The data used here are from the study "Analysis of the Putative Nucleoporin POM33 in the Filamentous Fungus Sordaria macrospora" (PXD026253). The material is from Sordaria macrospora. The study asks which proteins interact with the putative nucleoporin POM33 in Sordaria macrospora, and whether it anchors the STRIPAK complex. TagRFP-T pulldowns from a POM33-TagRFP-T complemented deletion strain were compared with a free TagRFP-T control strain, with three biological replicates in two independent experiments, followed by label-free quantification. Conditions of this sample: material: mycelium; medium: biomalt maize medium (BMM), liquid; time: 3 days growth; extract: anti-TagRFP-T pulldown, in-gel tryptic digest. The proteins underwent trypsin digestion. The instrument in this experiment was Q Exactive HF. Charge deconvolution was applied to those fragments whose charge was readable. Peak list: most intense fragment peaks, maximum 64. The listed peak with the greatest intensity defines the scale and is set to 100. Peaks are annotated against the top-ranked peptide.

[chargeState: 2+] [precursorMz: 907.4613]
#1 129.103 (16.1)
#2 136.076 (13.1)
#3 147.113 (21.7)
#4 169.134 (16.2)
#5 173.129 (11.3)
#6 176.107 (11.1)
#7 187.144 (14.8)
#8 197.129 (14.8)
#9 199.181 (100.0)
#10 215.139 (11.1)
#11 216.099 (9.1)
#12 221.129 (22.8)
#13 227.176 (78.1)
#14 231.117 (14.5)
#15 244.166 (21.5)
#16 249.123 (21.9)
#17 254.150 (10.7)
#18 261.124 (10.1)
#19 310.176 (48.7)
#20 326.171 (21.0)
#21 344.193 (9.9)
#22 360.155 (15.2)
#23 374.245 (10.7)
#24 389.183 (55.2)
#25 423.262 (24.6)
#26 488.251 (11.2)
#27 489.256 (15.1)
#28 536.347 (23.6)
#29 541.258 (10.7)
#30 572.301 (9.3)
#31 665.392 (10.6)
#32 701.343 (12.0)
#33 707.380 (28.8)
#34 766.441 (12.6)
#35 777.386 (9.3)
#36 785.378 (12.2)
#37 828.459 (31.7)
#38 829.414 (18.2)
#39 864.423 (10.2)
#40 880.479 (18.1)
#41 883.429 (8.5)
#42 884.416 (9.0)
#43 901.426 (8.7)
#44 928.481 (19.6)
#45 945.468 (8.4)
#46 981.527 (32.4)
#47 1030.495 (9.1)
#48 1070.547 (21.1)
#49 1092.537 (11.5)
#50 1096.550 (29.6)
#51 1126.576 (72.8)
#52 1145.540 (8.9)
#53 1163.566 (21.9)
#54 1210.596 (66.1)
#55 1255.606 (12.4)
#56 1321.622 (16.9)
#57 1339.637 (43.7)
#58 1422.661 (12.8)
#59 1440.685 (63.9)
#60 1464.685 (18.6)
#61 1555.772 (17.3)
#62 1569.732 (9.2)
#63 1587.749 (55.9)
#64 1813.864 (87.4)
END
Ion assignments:
y1	147.113
y2	310.176
y3	423.262
y4	536.347
y5	665.392
y6	766.441
y7	880.479
y8	981.527
y9	1096.550
y10	1210.596
y11	1339.637
y12	1440.685
y13	1587.749
b2	227.176
b3	374.245
y1-18	129.103
y11-18	1321.622
y13-18	1569.732
y13-18^2	785.378
a2	199.181
int. TN	216.099
int. FT-28	221.129
int. FT	249.123
immonium Y	136.076
Shortlist:
  LIFTENDTNTELLYK [near certain]
Modifications: none
Formula: C82H128N18O28
Monoisotopic mass: 1812.9145 Da
Precursor error: -3.6 ppm
Bond coverage: 13 of 14
Protein: Mannosyl-oligosaccharide glucosidase (SMACR_02453, A0A8S8ZVH8)
Order not fixed by the main ion series: none